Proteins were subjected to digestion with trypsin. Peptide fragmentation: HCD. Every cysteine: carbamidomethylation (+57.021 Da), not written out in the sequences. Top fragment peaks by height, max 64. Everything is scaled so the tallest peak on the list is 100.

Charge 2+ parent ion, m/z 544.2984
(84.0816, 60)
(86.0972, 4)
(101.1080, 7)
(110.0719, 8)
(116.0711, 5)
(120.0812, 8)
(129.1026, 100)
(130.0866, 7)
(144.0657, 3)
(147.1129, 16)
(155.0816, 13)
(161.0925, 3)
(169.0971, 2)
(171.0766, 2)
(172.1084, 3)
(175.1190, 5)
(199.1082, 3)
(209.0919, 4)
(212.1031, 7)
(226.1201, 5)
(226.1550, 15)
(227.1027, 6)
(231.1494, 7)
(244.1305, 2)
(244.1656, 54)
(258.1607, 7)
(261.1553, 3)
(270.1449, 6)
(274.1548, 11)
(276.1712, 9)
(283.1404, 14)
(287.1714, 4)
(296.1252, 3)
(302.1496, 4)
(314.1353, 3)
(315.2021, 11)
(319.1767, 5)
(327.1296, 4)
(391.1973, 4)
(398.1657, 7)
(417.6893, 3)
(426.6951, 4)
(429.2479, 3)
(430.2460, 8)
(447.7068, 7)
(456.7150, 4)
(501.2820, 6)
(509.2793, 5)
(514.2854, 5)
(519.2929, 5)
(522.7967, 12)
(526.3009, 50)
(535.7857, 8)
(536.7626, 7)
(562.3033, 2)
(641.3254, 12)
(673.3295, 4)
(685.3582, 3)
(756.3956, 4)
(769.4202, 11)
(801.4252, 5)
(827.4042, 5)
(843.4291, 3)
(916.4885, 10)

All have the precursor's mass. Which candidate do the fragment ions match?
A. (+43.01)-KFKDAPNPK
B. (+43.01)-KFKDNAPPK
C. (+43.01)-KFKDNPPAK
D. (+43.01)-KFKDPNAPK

Choice D ((+43.01)-KFKDPNAPK). The b and y ions that match come to 9 for A, 9 for B, 9 for C and 11 for D.

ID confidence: 99%
Peak annotations: 84.0816 (imm K-NH3), 101.1080 (imm K), 120.0812 (imm F), 129.1026 (y1-H2O), 130.0866 (y1-NH3), 147.1129 (y1), 172.1084 (b1), 226.1550 (y2-H2O), 244.1656 (y2), 283.1404 (int. PNA), 302.1496 (b2-NH3), 315.2021 (y3), 319.1767 (b2), 327.1296 (int. DPN), 391.1973 (int. FKD), 398.1657 (int. DPNA), 429.2479 (y4), 430.2460 (b3-NH3), 526.3009 (y5), 535.7857 (prec-NH3++), 562.3033 (b4), 641.3254 (y6), 769.4202 (y7), 827.4042 (b7-NH3), 916.4885 (y8)